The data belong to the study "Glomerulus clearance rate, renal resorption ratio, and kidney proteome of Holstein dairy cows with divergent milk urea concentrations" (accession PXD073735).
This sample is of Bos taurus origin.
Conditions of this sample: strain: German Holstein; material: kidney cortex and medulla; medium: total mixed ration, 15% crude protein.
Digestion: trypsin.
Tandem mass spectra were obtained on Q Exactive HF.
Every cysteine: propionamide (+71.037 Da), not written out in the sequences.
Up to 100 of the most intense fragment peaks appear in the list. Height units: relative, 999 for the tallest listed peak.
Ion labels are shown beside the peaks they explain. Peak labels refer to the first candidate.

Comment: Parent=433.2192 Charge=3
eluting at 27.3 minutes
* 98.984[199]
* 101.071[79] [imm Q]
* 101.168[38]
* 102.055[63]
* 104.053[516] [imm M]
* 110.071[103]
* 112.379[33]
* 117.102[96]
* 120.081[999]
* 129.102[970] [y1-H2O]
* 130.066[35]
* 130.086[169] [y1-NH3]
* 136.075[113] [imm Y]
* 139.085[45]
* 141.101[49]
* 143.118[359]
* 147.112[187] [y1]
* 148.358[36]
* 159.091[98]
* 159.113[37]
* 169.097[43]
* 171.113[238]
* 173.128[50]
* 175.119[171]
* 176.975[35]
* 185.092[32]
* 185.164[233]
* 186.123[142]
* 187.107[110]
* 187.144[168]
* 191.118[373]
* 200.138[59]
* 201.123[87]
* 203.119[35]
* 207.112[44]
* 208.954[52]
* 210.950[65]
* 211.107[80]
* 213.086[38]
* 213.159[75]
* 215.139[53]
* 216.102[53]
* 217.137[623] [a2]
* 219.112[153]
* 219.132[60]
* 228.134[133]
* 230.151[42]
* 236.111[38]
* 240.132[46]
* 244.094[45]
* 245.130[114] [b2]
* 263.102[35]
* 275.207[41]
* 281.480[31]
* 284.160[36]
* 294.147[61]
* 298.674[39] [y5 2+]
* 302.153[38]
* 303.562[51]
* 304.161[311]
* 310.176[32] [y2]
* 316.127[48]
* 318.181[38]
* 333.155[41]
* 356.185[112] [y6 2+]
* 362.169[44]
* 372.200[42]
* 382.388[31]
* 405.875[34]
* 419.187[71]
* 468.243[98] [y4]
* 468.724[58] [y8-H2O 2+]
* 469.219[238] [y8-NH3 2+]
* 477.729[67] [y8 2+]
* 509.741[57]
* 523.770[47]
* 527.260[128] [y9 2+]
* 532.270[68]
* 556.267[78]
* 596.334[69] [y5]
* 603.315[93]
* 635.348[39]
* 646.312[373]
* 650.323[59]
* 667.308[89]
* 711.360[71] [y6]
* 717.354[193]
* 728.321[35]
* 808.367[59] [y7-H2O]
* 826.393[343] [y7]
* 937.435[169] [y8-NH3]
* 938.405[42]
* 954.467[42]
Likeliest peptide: MLVQN[Deamidated]DKASYK
ID confidence: confident
Competing matches: none close
Modifications: deamidation on N5
Theoretical neutral mass: 1296.6384 Da
Error: -2.0 ppm
Matched intensity: 37%
Bonds covered: 8 of 10
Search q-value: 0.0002